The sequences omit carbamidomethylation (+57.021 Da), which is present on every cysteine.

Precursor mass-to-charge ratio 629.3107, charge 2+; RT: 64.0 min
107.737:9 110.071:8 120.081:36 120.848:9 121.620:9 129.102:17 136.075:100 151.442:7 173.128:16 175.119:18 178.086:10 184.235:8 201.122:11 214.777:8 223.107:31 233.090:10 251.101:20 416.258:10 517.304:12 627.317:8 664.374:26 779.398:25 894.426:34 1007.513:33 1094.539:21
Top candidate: YSLDDFTLQR [99%]
PTMs: none
Explained intensity: 81%
Bonds covered: 8 of 9
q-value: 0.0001
Protein match: cAMP-dependent protein kinase (ASPBRDRAFT_405588, A0A1L9UXK0)
Protein's organism: Aspergillus brasiliensis
Order not shown by the fragments: L8-Q9
Identified fragments: 120.081 imm(F), 136.075 imm(Y), 173.128 int(SL-CO), 175.119 y1, 201.122 int(SL), 223.107 a2, 233.090 b2-H2O, 251.101 b2, 416.258 y3, 517.304 y4, 664.374 y5, 779.398 y6, 894.426 y7, 1007.513 y8, 1094.539 y9

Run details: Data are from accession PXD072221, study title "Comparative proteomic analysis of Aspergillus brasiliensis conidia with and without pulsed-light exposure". The sample derives from Aspergillus brasiliensis CBS 101740. Sample details: strain: CBS 101740; material: conidia; treatment: untreated control; dose: 0 J/cm2. For digestion, trypsin was used. Mass spectrometer used: Q Exactive HF.